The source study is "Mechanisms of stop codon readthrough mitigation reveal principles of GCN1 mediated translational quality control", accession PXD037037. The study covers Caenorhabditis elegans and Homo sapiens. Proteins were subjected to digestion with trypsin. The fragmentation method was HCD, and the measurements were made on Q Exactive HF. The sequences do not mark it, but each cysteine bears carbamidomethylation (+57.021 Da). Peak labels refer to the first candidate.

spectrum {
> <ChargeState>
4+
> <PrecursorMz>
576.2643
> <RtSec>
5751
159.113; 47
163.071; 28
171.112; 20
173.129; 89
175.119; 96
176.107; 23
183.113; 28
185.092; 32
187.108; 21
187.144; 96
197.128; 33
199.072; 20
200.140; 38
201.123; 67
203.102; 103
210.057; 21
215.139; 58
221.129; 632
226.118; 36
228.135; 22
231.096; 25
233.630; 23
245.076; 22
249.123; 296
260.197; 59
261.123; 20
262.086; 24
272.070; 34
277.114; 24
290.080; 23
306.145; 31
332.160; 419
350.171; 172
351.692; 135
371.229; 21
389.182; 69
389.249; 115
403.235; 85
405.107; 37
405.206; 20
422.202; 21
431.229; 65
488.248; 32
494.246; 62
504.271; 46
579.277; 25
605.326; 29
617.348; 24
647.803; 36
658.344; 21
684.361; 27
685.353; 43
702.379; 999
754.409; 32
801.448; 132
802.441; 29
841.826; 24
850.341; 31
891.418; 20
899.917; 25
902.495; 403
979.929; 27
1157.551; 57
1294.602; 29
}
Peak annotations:
a2: 187.144
y2: 260.197
b2: 215.139
y10: 1157.551
y4: 504.271
y11²⁺: 647.803
b2-H2O: 197.128
y6: 754.409
y11: 1294.602
y16²⁺: 979.929
y10²⁺: 579.277
y15²⁺: 899.917
y5: 617.348
y3-H2O: 371.229
y15-NH3²⁺: 891.418
Possible peptides: {"ITECEDFLHSNSDHLDELK": 0.90}
Chemical formula: C97H148N26O37S
Backbone bonds with an ion: 9 of 18
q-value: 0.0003
Observed mass: 2301.028 Da
Residues whose order the peaks leave open: I1-T2, E5-L8, S10-D13, D16-E17, L18-K19